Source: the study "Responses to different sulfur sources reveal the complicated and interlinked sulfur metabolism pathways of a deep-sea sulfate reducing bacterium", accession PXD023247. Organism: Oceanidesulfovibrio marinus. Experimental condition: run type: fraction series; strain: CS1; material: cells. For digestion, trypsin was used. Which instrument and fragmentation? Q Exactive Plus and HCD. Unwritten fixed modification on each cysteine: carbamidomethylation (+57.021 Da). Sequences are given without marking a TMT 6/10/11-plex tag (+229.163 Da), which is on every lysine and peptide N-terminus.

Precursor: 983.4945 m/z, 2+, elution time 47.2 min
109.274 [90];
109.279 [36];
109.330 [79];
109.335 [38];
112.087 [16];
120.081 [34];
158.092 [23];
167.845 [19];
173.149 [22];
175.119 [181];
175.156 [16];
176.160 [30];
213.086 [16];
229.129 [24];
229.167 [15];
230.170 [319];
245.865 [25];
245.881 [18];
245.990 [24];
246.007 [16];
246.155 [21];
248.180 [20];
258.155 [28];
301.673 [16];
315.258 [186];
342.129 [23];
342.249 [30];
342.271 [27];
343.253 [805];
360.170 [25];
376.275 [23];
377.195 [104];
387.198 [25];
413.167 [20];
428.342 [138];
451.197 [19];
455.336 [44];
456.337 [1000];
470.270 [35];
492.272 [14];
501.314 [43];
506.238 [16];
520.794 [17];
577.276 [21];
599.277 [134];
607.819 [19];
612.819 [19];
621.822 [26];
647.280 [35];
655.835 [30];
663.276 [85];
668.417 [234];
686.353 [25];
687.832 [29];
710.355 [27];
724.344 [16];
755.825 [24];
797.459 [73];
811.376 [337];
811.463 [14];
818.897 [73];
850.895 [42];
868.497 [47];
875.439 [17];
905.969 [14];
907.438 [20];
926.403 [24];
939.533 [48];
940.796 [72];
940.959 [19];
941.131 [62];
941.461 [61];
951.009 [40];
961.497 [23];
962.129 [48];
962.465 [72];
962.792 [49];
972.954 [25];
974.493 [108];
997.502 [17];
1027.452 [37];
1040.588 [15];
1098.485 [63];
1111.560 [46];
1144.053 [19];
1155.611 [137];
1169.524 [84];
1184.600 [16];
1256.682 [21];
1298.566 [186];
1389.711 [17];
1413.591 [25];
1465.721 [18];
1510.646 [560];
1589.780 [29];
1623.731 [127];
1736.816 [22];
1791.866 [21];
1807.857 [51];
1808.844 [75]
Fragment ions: 456.337 = b2; 343.253 = b1; 1510.646 = y14; 811.376 = y7; 230.170 = intact tag; 668.417 = b4; 1298.566 = y12; 315.258 = a1; 175.119 = y1; 428.342 = a2; 1155.611 = b9; 1623.731 = y15; 974.493 = p-H2O++; 377.195 = y3; 1169.524 = y11; 797.459 = b5; 1098.485 = y10; 939.533 = b7; 868.497 = b6; 1027.452 = y9; 120.081 = F immonium; 1589.780 = b13; 1413.591 = y13; 360.170 = y3-NH3; 229.129 = y2-NH3; 926.403 = y8; 755.825 = y14++; 158.092 = y1-NH3; 342.129 = PDE internal; 577.276 = y5; 246.155 = y2; 1791.866 = b15; 413.167 = PDEA internal; 1389.711 = b11; 506.238 = y4; 213.086 = PD internal; 724.344 = y6; 112.087 = R-NH3 immonium; 1040.588 = b8
Suggested sequence: LLPDEAATDSFAEMAR, almost certain
PTMs: only the fixed ones
Calculated mass: 1964.9716 Da
Explained intensity: 71%
Cleavages seen: 15 of 15
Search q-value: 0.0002
Protein match: 4-alpha-glucanotransferase (malQ, A0A6P1ZKN4)
Location: 474-489
Taxon: Oceanidesulfovibrio marinus